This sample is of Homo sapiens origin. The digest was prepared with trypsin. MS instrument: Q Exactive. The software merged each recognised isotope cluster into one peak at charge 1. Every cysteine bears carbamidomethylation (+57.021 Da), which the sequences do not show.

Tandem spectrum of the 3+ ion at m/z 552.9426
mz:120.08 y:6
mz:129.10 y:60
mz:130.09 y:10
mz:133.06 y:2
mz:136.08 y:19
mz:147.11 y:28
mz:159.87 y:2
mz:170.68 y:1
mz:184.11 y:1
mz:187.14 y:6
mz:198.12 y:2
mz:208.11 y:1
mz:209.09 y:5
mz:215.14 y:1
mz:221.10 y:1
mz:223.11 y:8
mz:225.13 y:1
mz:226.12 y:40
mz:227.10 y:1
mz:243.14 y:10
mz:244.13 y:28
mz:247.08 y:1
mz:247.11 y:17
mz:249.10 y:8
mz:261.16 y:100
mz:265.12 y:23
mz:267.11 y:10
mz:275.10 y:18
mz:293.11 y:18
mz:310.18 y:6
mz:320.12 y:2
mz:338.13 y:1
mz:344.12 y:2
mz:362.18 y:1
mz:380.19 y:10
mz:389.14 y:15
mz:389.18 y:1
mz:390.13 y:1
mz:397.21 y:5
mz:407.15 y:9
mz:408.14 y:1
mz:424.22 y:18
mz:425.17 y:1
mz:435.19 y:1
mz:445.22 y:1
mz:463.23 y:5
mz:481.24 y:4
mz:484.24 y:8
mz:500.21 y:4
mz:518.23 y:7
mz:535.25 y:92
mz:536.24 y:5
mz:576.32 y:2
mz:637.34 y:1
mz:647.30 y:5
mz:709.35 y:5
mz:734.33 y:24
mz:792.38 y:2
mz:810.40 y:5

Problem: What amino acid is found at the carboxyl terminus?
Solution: K (lysine).

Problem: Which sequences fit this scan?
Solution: EHITLDTLSYSSYK
Reliability: 0.99

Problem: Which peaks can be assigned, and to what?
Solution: 147.11 -> y1; 310.18 -> y2; 397.21 -> y3; 484.24 -> y4; 647.30 -> y5; 734.33 -> y6; 424.22 -> y7++; 267.11 -> b2; 380.19 -> b3; 481.24 -> b4; 709.35 -> b6; 810.40 -> b7; 129.10 -> y1-H2O; 130.09 -> y1-NH3; 249.10 -> b2-H2O; 362.18 -> b3-H2O; 463.23 -> b4-H2O; 576.32 -> b5-H2O; 792.38 -> b7-H2O; 320.12 -> int(SYS-H2O); 338.13 -> int(SYS); 136.08 -> Imm-Y